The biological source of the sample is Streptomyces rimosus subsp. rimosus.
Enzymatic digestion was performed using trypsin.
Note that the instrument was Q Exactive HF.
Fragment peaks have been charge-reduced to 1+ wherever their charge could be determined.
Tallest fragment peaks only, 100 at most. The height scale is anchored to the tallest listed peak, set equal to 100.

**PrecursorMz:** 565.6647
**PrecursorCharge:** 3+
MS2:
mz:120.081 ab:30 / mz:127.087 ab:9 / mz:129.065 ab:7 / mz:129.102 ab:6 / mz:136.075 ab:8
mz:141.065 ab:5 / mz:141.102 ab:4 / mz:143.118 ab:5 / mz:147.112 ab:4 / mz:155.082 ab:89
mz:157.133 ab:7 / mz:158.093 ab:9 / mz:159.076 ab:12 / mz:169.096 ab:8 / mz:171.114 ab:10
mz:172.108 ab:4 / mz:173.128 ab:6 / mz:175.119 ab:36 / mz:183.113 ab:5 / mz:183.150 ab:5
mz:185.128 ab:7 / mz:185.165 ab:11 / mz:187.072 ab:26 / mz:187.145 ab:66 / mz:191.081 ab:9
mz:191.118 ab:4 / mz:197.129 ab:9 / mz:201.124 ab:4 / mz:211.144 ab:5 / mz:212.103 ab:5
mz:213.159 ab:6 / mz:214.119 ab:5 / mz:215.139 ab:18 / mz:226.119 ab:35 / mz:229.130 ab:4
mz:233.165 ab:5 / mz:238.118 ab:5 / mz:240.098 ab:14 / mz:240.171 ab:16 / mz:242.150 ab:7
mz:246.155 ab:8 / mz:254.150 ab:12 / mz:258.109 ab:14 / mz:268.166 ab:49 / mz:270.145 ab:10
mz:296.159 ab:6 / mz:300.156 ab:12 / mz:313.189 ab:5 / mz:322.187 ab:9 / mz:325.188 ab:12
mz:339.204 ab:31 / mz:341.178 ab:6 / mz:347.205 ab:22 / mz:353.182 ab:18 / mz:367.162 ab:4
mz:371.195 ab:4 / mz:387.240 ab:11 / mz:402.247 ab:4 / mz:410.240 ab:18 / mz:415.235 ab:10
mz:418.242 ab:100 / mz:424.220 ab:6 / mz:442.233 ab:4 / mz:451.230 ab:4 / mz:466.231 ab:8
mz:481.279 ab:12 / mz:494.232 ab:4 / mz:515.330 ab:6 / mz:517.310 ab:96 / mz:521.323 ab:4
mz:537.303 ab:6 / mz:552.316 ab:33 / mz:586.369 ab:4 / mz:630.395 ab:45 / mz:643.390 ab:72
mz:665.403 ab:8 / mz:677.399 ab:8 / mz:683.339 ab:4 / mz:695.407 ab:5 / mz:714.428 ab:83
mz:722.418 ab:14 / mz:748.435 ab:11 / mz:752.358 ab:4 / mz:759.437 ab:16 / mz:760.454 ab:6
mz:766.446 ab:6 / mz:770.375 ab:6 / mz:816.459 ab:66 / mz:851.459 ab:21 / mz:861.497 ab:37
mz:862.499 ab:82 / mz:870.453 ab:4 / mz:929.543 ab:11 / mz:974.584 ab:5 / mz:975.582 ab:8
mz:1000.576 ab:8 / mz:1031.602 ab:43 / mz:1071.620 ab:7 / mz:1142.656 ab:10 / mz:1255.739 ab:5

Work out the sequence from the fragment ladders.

The precursor at m/z 565.6647, charge 3+, has a neutral mass of 1693.972 Da.

Starting from water plus a proton (19.018), the y series reads from the C-terminus:
y1 175.119: +156.101 = R
y2 246.155: +71.036 = A
y3 347.205: +101.050 = T
y4 418.242: +71.037 = A
y5 517.310: +99.068 = V
y6 630.395: +113.085 = L/I
y7 759.437: +129.042 = E
y8 816.459: +57.022 = G
y9 929.543: +113.084 = L/I
y10 1000.576: +71.033 = A
y11 1071.620: +71.044 = A
y12 1142.656: +71.036 = A
y13 1255.739: +113.083 = L/I
Gap between the last y ion and the whole peptide (MH+): 439.24 = a gap that this step does not resolve

With a proton (1.007) as the starting point, the b ladder from the N-terminus reads:
b2 215.139: +214.132 = possibly L/I + T (order not shown)
b? 695.407: +480.268 = a gap that this step does not resolve
b? 766.446: +71.039 = A

From b 215.139, y 1255.739 and the neutral mass: 225.11 = possibly P + Q (order not shown)

Reading, N- to C-terminus: <gap 214.132><gap 225.11>LAAALGELVATAR (unresolved stretches are given as masses). L is written for L/I.

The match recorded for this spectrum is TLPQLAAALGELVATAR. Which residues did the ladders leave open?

Gap 214.132 -> TL (214.132)
Gap 225.11 -> PQ (225.111)
Total: 1693.973 Da calculated, 1693.972 Da from the precursor.

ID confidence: high
Fragment annotation: 418.242 y4 | 517.310 y5 | 862.499 b9-NH3 | 187.145 a2 | 816.459 y8 | 630.395 y6 | 175.119 y1 | 552.316 int(PQLAAA) | 339.204 int(LPQ) | 347.205 y3 | 410.240 int(PQLA) | 215.139 b2 | 759.437 y7 | 481.279 int(PQLAA) | 300.156 int(LGE) | 929.543 y9 | 748.435 b8-H2O | 1142.656 y12 | 158.093 y1-NH3 | 197.129 b2-H2O | 677.399 b7-H2O | 1000.576 y10 | 246.155 y2 | 242.150 int(ALG) | 1071.620 y11 | 766.446 b8 | 695.407 b7 | 313.189 int(QLA) | 1255.739 y13 | 214.119 int(AAA) | 371.195 int(ALGE) | 229.130 y2-NH3